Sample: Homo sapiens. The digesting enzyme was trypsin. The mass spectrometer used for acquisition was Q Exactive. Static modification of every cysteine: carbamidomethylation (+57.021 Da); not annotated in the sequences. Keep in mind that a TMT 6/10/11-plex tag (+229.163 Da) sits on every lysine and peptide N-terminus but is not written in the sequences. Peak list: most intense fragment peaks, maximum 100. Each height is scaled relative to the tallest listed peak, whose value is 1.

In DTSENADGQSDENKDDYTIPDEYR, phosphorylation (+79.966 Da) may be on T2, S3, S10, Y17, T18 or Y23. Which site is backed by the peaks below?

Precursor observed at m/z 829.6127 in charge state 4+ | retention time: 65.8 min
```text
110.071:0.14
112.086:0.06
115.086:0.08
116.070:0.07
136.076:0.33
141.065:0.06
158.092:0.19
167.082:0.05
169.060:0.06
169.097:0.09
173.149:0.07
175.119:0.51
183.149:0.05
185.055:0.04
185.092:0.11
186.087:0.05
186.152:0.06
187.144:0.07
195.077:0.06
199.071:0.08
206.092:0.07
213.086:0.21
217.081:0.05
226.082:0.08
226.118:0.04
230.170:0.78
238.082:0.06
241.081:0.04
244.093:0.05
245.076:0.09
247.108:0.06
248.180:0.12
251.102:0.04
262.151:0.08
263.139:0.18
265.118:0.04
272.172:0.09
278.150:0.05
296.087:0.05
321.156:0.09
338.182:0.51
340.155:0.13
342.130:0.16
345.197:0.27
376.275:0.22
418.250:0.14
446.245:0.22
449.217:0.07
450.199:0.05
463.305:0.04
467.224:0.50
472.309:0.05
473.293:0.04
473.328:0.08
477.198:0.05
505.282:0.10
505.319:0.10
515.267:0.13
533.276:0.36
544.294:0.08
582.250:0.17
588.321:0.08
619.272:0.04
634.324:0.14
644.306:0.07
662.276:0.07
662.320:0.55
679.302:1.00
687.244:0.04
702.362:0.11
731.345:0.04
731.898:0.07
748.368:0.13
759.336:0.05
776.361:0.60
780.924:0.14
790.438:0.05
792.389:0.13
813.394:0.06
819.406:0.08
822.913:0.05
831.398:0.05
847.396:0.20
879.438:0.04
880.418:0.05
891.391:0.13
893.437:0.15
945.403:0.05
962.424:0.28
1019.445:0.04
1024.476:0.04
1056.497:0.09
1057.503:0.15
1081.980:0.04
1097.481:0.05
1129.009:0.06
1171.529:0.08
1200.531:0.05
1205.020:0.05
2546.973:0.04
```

Position of the modification: S10. Written out: DTSENADGQS(ph)DENKDDYTIPDEYR. On the basis of b3 at 533.276, b4 at 662.320 and b5 at 776.361, the site that fits is S10, not S3. The ion evidence from y12++ at 879.438, y8 at 1056.497 and y9 at 1171.529 matches a modified S10 and not a modification on Y17. A fit to b3 at 533.276, b4 at 662.320 and b5 at 776.361 is obtained with S10 and not with T2.

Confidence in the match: 0.99
Peak annotations: 679.302 -> y5; 230.170 -> cleaved tag; 776.361 -> b5; 662.320 -> b4; 175.119 -> y1; 338.182 -> y2; 467.224 -> y3; 533.276 -> b3; 136.076 -> imm(Y); 962.424 -> b7; 345.197 -> b1; 446.245 -> b2; 213.086 -> PD internal; 847.396 -> b6; 158.092 -> y1-NH3; 582.250 -> y4; 342.130 -> PDE internal; 893.437 -> y7; 634.324 -> a4; 418.250 -> a2; 515.267 -> b3-H2O; 748.368 -> a5; 792.389 -> y6; 340.155 -> y5++; 185.092 -> PD-CO internal; 702.362 -> NKDD internal; 505.282 -> a3; 1056.497 -> y8; 245.076 -> DE internal; 321.156 -> y2-NH3; 199.071 -> SE-H2O internal; 1171.529 -> y9; 819.406 -> a6; 588.321 -> KDD internal; 226.082 -> EN-H2O internal; 662.276 -> y5-NH3; 644.306 -> b4-H2O; 449.217 -> y3-H2O; 112.086 -> imm(R-NH3); 247.108 -> YT-H2O internal; 945.403 -> b7-NH3; 186.087 -> NA internal; 450.199 -> y3-NH3; 472.309 -> NK internal; 217.081 -> SE internal; 759.336 -> b5-NH3; 244.093 -> EN internal; 879.438 -> y12++; 265.118 -> YT internal; 1019.445 -> b8; 473.293 -> KD internal